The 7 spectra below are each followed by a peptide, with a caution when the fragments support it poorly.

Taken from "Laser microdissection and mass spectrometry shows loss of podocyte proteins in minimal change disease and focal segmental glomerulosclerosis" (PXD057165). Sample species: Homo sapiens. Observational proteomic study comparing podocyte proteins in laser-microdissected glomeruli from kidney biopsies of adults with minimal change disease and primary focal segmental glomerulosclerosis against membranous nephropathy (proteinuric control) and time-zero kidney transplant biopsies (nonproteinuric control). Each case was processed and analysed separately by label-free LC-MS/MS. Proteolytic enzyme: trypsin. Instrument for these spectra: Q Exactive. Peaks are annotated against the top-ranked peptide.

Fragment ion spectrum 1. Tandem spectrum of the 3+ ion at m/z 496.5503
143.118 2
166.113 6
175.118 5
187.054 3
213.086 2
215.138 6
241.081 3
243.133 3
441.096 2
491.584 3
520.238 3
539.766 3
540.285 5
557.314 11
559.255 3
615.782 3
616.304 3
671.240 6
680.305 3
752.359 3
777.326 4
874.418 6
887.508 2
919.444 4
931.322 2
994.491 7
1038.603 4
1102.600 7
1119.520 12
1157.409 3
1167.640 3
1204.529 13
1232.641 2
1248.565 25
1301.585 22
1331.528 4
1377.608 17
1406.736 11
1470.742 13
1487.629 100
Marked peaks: no ion series assigned
Proposed sequence: no confident match

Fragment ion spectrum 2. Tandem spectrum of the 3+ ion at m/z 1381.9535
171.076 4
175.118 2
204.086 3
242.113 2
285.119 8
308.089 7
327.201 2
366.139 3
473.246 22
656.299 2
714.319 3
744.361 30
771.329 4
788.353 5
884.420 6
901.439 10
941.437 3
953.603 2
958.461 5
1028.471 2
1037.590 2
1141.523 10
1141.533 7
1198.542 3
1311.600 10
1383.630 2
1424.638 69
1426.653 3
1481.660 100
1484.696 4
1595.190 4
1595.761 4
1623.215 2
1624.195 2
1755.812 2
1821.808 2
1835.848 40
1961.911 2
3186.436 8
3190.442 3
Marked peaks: 175.118 -> y1 +R, 1198.542 -> y10, 1311.600 -> y11 +I, 656.299 -> y11^2+, 1426.653 -> b11, 771.329 -> b12^2+ +D
Proposed sequence: NRM[+15.9949]IEQYHNHSDHYC[+57.0215]LNLDSGMVIDSYRMGNEAR via the M+2 peak
ID confidence: about even

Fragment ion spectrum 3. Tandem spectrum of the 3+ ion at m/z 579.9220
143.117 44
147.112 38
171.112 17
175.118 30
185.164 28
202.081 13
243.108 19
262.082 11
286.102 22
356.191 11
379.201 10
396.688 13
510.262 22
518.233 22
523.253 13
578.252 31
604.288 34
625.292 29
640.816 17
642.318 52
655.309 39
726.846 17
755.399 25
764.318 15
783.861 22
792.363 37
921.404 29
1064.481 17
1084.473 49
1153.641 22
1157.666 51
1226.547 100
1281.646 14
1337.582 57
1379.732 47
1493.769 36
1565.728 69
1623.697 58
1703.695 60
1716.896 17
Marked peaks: 147.112 -> y1 +K, 379.201 -> y3 +TM, 655.309 -> y5 +FE, 792.363 -> y6 +H, 396.688 -> y6^2+, 921.404 -> y7 +E, 1084.473 -> y8 +Y, 1226.547 -> y10 +AA, 1337.582 -> y11-NH3
Proposed sequence: N[+0.9840]PGNQAAYEHFETMK
ID confidence: about even
Other possibilities: NPGN[+0.9840]QAAYEHFETMK - less likely; NPGNQ[+0.9840]AAYEHFETMK - less likely
Protein: Vinculin (VCL, P18206)

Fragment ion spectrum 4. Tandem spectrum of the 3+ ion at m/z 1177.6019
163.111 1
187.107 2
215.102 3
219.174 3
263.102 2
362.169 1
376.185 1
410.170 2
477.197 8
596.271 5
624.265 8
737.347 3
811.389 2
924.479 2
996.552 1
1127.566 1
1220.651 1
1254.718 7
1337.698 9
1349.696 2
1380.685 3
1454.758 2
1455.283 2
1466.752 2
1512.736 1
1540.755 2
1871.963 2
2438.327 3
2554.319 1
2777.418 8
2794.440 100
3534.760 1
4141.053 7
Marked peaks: 1254.718 -> y12, 2438.327 -> y23, 2794.440 -> y27, 215.102 -> b2 +DV, 362.169 -> b3 +F, 477.197 -> b4 +D, 624.265 -> b5 +F, 737.347 -> b6 +I, 2777.418 -> y27-NH3, 187.107 -> a2, 596.271 -> a5, 263.102 -> int. FD, 376.185 -> int. DFI, 410.170 -> int. FDF
Proposed sequence: DVFDFIPGSDQLNVISC[+57.0215]QGLAPSQGRP[+15.9949]GLSLVK
ID confidence: less likely

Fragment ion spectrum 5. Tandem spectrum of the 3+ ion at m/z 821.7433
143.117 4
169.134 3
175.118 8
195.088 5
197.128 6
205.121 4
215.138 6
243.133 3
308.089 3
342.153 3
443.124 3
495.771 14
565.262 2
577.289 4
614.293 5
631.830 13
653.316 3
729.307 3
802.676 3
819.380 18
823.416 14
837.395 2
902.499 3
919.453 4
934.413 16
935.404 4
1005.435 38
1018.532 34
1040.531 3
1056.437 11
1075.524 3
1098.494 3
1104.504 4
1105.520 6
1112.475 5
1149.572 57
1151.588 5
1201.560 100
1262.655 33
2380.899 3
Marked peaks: 175.118 -> y1 +R, 819.380 -> y6, 934.413 -> y7 +D, 1005.435 -> y8 +A, 1104.504 -> y9 +V, 1201.560 -> y10 +P, 614.293 -> b5, 919.453 -> b7 +K[+14.0157]Y, 1018.532 -> b8 +V, 1149.572 -> b9 +M, 1262.655 -> b10 +L, 631.830 -> b10^2+, 169.134 -> int. PV-CO, 197.128 -> int. PV
Proposed sequence: FTDHLK[+14.0157]YVMLPVADQDQC[+57.0215]IR
ID confidence: highly likely
Matched intensity: 74%
Protein: Haptoglobin (HP, P00738)

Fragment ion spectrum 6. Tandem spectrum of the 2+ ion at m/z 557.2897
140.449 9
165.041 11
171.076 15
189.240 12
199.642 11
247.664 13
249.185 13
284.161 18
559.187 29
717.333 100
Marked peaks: 717.333 -> y7, 284.161 -> b3 +IP[+15.9949]G, 171.076 -> int. P[+15.9949]G
Proposed sequence: IP[+15.9949]GLP[+15.9949]GAP[+15.9949]GMR
ID confidence: less likely

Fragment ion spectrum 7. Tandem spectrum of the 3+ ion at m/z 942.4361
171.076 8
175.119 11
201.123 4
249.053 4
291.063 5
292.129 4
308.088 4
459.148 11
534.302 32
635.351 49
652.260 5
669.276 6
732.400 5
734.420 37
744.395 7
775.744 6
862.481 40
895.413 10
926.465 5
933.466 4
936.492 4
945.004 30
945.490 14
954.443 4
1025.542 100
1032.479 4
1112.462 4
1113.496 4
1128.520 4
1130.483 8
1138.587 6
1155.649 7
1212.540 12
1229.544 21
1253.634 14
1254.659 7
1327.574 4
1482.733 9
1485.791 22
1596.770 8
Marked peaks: 175.119 -> y1 +R, 534.302 -> y4 +PVY, 635.351 -> y5 +T, 734.420 -> y6 +V, 862.481 -> y7 +Q, 1025.542 -> y8 +Y, 1253.634 -> y10 +DI, 1482.733 -> y12 +NN[+0.9840], 1596.770 -> y13 +N, 669.276 -> b6, 1130.483 -> b10, 1229.544 -> b11 +V, 652.260 -> b6-NH3, 1112.462 -> b10-H2O, 201.123 -> int. VT, 292.129 -> int. YQ, 459.148 -> int. NNN[+0.9840]D
Proposed sequence: QATAHC[+57.0215]PNSYVNNN[+0.9840]DIYQVTPVYR
ID confidence: more likely than not
Other possibilities: QATAHC[+57.0215]PNSYVNN[+0.9840]NDIYQVTPVYR - less likely; QATAHC[+57.0215]PNSYVN[+0.9840]NNDIYQVTPVYR - less likely
Protein: Tubulointerstitial nephritis antigen-like (TINAGL1, Q9GZM7)